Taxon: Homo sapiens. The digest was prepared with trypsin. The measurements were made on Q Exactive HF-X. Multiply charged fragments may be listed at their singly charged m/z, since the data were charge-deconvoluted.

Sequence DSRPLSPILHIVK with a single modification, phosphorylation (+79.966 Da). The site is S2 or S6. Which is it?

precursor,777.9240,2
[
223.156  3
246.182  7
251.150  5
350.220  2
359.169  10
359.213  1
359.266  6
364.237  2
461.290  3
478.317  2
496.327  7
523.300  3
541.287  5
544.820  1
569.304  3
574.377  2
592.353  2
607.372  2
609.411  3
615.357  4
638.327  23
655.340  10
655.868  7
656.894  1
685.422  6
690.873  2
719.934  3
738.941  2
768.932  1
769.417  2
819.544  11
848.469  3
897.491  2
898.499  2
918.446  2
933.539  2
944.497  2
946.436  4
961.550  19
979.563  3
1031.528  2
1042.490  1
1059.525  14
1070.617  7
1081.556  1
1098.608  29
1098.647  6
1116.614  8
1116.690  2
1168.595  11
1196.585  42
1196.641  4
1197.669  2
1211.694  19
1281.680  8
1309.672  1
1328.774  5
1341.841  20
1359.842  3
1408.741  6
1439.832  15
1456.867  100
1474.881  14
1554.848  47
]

The peptide is DSRPLS(+79.97)PILHIVK, with the modification on S6. Compatible with b(3) at 359.169 and b(5) at 569.304: S6. Not compatible: S2.

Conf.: 99%
Peaks accounted for:
y(2) 246.18
y(3) 359.27
y(4) 496.33
y(5) 609.41
y(7) 819.54
y(12) 1439.83
b(3) 359.17
b(5) 569.30
b(8) 946.44
b(9) 1059.53
b(10) 1196.59
b(11) 1309.67
b(11)(2+) 655.34
b(12) 1408.74
y(4)-H2O 478.32
y(12)-H3PO4 1341.84
b(6)-H3PO4 638.33
b(8)-H3PO4 848.47
b(9)-H3PO4 961.55
b(9)-NH3 1042.49
b(10)-H3PO4 1098.61
b(11)-H3PO4 1211.69
a(8) 918.45
a(9) 1031.53
a(10) 1168.60
a(11) 1281.68
precursor-H2O(2+) 768.93
precursor-NH3(2+) 769.42
precursor 1554.85
internal LH-CO 223.16
internal LH 251.15
internal HIV 350.22
internal ILH 364.24
internal PILH 461.29
internal PILHI 574.38